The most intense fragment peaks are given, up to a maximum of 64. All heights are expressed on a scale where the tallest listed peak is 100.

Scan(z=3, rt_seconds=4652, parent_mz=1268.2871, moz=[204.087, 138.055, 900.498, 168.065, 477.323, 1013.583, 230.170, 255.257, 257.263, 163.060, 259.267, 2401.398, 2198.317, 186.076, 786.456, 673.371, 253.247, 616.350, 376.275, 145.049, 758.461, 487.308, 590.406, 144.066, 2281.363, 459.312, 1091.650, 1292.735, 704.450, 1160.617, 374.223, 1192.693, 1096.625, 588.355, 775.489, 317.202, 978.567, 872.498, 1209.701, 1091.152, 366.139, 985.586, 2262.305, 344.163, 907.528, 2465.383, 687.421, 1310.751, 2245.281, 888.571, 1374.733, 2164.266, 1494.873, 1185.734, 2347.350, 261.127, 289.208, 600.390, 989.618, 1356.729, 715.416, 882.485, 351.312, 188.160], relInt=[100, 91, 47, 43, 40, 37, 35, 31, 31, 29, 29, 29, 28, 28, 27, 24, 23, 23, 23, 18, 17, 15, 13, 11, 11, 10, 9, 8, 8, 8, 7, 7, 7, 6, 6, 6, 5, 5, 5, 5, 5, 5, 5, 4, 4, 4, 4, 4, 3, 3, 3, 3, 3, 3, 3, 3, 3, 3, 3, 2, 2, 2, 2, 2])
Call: [TMT6plex]-SGLEGLNLM[Oxidation]LTLAN[Glycan:HexNAc2Hex7]ITK[TMT6plex], highly likely
Modifications: a TMT 6/10/11-plex tag on the N-terminus, oxidation on M9, an N-glycan of composition HexNAc2Hex7 on N14 and a TMT 6/10/11-plex tag on K17 | Calculated monoisotopic mass: 3801.8356 Da | Source protein: p54 protein (p54, O49927) | Protein positions: 317-333 | Order not shown by the fragments: none
Interpreted peaks: y1 (376.28); y2 (477.32); y3 (590.41); y4 (704.45); y5 (775.49); y6 (888.57); y7 (989.62); b1 (317.20); b2 (374.22); b3 (487.31); b4 (616.35); b5 (673.37); b6 (786.46); b7 (900.50); b8 (1013.58); b9 (1160.62); y4-NH3 (687.42); y5-NH3 (758.46); y9-CH4SO (1185.73); b7-H2O (882.49); b9-CH4SO (1096.63); b10-CH4SO (1209.70); b11-CH4SO (1310.75); b11-H2O (1356.73); b13-CH4SO (1494.87); a1 (289.21); a3 (459.31); a4 (588.36); a7 (872.50); a8 (985.59); HexNAc fragment oxonium (138.06); HexNAc fragment oxonium (144.07); HexNAc-2H2O oxonium (168.07); HexNAc-H2O oxonium (186.08); HexNAc oxonium (204.09); HexHexNAc oxonium (366.14); Y0 (2262.31); Y1 (2465.38); LM[Oxidation] internal (261.13); intact tag (230.17)

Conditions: The sample was prepared from Lathyrus oleraceus subsp. oleraceus. Experimental condition: material: seed protein isolate. For digestion, trypsin was used. Spectra were acquired on Q Exactive.